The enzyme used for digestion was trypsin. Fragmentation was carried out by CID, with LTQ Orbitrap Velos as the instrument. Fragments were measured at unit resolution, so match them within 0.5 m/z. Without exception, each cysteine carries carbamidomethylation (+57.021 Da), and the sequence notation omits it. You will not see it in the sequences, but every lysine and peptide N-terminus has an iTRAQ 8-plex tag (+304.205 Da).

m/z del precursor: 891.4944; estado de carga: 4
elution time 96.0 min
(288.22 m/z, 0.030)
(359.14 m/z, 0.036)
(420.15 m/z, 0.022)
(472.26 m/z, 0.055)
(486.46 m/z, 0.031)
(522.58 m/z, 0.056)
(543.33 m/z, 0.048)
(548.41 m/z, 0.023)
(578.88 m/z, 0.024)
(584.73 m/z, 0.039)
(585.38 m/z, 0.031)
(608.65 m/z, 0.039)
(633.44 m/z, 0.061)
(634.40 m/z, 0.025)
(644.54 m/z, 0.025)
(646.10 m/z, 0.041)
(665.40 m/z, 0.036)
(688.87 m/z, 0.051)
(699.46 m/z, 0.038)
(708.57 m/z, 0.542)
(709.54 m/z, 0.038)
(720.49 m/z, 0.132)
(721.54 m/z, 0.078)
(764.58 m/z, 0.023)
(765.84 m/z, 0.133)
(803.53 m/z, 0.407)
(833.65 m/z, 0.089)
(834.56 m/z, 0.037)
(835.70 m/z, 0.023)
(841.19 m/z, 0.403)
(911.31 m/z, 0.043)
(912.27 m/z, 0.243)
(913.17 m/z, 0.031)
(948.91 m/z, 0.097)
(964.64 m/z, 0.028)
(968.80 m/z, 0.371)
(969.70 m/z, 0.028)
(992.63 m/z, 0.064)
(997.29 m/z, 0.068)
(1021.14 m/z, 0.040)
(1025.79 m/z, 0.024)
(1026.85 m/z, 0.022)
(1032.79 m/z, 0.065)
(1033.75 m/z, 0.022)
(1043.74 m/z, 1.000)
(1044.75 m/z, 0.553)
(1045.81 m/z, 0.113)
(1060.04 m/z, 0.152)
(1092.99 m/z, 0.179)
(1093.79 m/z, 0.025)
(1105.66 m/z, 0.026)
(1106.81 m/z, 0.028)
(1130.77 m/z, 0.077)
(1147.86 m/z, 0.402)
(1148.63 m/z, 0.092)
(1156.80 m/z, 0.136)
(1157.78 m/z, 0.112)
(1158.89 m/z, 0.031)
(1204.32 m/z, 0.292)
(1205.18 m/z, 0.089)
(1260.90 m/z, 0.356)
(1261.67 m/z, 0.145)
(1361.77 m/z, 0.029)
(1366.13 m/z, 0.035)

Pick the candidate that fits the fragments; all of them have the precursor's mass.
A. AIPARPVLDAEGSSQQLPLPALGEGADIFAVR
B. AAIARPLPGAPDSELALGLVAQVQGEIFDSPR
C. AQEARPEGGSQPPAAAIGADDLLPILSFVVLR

C - AQEARPEGGSQPPAAAIGADDLLPILSFVVLR. Matched b and y ions stand at 5 for A, 5 for B and 22 for C.

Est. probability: 0.99
Peak identities:
y2: 288.22
y9++: 522.58
y10++: 578.88
b10++: 644.54
b11++: 708.57
y6: 720.49
y6 iso1: 721.54
y7: 833.65
y7 iso1: 834.56
b14++: 841.19
b16++: 912.27
b17++: 968.80
b18++: 997.29
y9-H2O: 1025.79
b19++: 1032.79
y9: 1043.74
y9 iso1: 1044.75
b21++: 1147.86
y10: 1156.80
y10 iso1: 1157.78
b22++: 1204.32
b23++: 1260.90